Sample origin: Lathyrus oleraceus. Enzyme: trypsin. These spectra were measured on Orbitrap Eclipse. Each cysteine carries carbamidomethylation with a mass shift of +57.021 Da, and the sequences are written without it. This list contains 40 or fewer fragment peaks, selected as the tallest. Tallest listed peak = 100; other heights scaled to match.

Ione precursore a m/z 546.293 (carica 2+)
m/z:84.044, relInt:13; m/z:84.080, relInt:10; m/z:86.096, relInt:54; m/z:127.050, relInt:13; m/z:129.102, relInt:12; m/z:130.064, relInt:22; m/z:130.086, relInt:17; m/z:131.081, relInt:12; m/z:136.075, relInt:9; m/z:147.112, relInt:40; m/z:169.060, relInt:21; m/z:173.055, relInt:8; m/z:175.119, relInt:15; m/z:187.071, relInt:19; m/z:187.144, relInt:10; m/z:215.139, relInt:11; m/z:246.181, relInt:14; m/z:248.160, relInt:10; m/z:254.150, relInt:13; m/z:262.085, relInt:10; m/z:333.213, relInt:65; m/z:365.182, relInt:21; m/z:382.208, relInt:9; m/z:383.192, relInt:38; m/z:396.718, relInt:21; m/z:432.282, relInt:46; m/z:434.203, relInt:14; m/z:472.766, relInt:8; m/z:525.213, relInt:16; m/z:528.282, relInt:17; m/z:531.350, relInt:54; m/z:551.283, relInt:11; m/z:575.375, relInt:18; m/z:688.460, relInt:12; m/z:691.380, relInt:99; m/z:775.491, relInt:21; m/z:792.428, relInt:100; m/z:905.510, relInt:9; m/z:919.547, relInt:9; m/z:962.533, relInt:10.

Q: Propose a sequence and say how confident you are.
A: EGLTCVVSVK (very strong)

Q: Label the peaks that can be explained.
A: 84.044 [imm E-H2O], 84.080 [imm K-NH3], 86.096 [imm L/I], 129.102 [y1-H2O], 130.086 [y1-NH3], 147.112 [y1], 169.060 [b2-H2O], 187.071 [b2], 187.144 [int LT-CO], 215.139 [int LT], 246.181 [y2], 262.085 [int TC], 333.213 [y3], 383.192 [b4-H2O], 396.718 [y7++], 432.282 [y4], 472.766 [y9-H2O++], 531.350 [y5], 691.380 [y6], 792.428 [y7], 905.510 [y8], 962.533 [y9]
Apparently also in the isolation window: GDGSSITLLTK (2+), giving 173.055 [b2], 248.160 [y2], 575.375 [y5], 688.460 [y6], 775.491 [y7], 919.547 [y9]